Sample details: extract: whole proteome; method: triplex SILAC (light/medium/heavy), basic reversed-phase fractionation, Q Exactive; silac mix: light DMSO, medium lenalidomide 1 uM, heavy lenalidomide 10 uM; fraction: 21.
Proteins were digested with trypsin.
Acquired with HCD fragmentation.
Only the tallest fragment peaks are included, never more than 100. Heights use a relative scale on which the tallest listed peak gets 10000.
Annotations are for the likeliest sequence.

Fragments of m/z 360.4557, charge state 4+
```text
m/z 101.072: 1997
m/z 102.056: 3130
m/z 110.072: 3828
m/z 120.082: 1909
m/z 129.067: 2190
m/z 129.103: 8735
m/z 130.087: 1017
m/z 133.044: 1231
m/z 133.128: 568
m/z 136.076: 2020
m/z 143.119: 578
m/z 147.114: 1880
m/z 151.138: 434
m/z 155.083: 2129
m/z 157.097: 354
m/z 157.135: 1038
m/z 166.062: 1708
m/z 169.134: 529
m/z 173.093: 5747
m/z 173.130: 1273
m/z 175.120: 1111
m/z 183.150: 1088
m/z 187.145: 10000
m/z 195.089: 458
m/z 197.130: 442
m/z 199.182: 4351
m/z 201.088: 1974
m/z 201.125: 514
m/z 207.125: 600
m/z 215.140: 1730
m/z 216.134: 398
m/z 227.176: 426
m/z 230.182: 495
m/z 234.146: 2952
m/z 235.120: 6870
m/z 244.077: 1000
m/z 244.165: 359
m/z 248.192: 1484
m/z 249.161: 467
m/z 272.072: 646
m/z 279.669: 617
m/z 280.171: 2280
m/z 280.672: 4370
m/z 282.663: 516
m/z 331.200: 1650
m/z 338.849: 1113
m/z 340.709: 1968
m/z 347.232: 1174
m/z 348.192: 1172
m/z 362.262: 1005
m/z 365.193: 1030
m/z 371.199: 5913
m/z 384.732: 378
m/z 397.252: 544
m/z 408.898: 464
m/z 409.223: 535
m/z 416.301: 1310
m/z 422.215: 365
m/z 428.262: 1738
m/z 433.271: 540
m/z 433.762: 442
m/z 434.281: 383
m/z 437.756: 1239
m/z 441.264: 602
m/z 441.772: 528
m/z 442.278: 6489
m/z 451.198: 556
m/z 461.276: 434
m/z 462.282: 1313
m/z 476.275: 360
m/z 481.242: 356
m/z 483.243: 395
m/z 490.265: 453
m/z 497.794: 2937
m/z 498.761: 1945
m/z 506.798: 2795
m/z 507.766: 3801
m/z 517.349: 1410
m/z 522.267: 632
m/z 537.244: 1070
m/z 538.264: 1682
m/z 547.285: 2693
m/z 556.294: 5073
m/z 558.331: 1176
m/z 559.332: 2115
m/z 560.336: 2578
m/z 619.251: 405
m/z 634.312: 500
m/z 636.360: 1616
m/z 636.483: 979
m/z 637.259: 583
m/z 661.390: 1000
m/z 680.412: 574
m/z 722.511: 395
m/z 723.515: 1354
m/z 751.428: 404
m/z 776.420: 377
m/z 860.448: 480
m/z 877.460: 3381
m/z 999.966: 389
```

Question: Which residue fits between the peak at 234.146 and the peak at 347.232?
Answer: Peak-to-peak difference 113.086; matches leucine or isoleucine (L/I), residue mass 113.084.

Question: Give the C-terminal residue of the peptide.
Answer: K = lysine.

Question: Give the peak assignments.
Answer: 187.15 a2, 129.10 y1-H2O, 371.20 y10^3, 556.29 y10^2, 110.07 imm. H, 507.77 y9^2, 877.46 y8, 102.06 imm. E, 234.15 y2, 547.29 y10-H2O^2, 498.76 y9-H2O^2, 147.11 y1, 215.14 b2, 331.20 y6^2, 347.23 y3, 338.85 y9^3, 130.09 y1-NH3, 661.39 y6, 637.26 internal-PHTDGE, 451.20 internal-PHTD, 409.22 b8-H2O^2, 860.45 y8-NH3, 408.90 y11^3, 197.13 b2-H2O, 216.13 y2-H2O, 776.42 y7

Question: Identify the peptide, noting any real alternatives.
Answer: TLIPHTDGEKLSK
Estimated probability: 0.99